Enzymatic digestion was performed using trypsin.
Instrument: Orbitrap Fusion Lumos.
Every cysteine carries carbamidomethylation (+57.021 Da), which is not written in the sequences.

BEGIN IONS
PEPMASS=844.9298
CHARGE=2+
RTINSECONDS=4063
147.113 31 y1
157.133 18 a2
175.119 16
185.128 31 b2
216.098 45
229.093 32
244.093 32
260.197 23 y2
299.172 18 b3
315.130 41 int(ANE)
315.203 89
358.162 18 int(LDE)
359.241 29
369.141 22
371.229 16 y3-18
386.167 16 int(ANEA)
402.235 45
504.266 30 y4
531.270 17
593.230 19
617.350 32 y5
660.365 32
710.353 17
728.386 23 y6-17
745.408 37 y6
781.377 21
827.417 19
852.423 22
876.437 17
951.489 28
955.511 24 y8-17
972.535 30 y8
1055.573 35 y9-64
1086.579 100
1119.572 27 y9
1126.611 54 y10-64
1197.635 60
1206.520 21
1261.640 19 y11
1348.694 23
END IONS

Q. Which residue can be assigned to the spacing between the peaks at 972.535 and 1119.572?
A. gap=147.037; residue=methionine (M) with oxidation; residue mass=147.035

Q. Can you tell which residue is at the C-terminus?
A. Lysine [K].

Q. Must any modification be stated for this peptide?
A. Yes. Present: oxidation on M7.

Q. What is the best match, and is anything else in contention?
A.
1. LANEAAM(ox)QVQLDELK, almost certain

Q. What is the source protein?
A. Cilia- and flagella-associated protein 45 (g.23214, A0A1B6EYQ0, Cuerna arida), residues 315 to 329; it is shared, with other genes numbering 2.

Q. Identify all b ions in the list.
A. b2 and b3.

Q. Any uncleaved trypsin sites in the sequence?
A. None present.